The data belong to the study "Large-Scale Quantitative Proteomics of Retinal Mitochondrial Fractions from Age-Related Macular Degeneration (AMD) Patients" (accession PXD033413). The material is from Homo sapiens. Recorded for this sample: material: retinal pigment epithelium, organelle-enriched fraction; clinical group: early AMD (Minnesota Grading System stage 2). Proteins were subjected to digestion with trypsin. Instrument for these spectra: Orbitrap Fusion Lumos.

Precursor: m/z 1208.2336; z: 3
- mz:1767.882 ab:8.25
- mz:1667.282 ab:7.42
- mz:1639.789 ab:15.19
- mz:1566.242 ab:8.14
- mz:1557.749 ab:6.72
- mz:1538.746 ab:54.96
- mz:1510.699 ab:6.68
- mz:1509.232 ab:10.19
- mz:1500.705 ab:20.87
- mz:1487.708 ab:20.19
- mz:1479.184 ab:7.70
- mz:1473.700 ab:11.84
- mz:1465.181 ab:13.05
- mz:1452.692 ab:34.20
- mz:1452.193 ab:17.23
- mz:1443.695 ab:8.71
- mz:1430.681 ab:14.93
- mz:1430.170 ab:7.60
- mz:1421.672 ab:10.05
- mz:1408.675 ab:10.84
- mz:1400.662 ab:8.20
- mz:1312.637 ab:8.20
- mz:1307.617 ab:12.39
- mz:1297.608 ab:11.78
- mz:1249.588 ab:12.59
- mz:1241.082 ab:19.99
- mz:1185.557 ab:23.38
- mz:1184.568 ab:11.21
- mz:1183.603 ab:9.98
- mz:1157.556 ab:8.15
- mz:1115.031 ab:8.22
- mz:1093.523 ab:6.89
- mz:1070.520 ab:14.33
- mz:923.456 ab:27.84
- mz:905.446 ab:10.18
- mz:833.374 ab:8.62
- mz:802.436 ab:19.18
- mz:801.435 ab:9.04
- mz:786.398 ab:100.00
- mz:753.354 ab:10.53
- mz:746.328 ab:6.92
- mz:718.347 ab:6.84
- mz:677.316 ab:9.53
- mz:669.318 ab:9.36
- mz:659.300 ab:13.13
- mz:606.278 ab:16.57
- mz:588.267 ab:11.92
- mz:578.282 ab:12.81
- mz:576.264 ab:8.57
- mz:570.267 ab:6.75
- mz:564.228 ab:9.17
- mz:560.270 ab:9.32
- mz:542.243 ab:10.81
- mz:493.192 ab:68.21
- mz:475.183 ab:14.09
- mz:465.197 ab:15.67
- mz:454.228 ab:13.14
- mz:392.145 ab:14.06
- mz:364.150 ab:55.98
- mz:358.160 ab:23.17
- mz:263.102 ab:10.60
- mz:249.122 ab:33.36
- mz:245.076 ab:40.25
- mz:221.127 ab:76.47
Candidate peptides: {"TFDEIASGFR[Deamidated]QGGASQSDKTPEELFHPLGADSQV": "85%"}
PTMs: citrullination on R10; Formula: C157H236N42O57; Calculated monoisotopic mass: 3621.6859 Da; Error: -1.9 ppm; Matched intensity: 75%; Species: Homo sapiens; Precursor neutral mass: 3621.679 Da
Fragment annotation: 576.264: y6; 786.398: y8; 923.456: y9; 1070.520: y10; 1183.603: y11; 1312.637: y12; 1538.746: y14; 1639.789: y15; 1767.882: y16; 1185.557: y23++; 1249.588: y24++; 1430.170: y27++; 1473.700: y28++; 1509.232: y29++; 249.122: b2; 364.150: b3; 493.192: b4; 606.278: b5; 677.316: b6; 905.446: y9-H2O; 1241.082: y24-NH3++; 1421.672: y27-NH3++; 1465.181: y28-NH3++; 1500.705: y29-NH3++; 475.183: b4-H2O; 588.267: b5-H2O; 659.300: b6-H2O; 746.328: b7-H2O; 221.127: a2; 465.197: a4; 578.282: a5; 245.076: DE internal; 263.102: FD internal; 358.160: DEI internal; 392.145: FDE internal; 454.228: PLGAD internal; 753.354: PEELFH internal; 1430.681: y27++ iso1